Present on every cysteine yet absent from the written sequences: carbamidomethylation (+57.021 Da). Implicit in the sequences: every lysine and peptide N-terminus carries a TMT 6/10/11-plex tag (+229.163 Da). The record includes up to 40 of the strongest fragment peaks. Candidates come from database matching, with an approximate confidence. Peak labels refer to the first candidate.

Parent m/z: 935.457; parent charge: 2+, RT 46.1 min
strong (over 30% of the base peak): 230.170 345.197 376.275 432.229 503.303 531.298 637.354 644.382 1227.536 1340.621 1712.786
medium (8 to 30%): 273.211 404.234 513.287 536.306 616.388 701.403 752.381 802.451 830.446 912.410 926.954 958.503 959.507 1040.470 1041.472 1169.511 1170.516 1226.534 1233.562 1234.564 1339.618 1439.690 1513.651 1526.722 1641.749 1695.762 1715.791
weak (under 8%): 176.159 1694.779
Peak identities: tag ion (230.17); b1 (345.20); y1 (376.28); a2 (404.23); b2 (432.23); a3 (503.30); b3-H2O (513.29); b3 (531.30); y2 (536.31); a4 (616.39); y3 (637.35); b4 (644.38); b5 (701.40); y4 (752.38); a6 (802.45); b6 (830.45); y5 (912.41); b7 (958.50); b7 iso1 (959.51); y6 (1040.47); y7 (1169.51); y7 iso1 (1170.52); y8 (1226.53); b9 (1233.56); y9 (1339.62)
Suggested sequence: DSVIGEQCDTCK (0.99)
PTMs: only the fixed ones
Matched intensity: 72%
Cleavages seen: 11 of 11
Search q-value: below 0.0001
Taxon: Drosophila melanogaster
Measured neutral mass: 1868.899 Da
Stretches of unproven order: none

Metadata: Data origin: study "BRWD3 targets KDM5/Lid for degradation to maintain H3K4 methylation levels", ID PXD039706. Organism(s): Drosophila melanogaster. The sample: material: embryos; time: 18-24 h after egg laying; extract: anti-HA immunoprecipitation; mixed conditions: BRWD3-HA IP and Oregon-R control IP, 3 replicates each. Enzyme: trypsin. MS2 spectra: HCD, acquired on Orbitrap Fusion.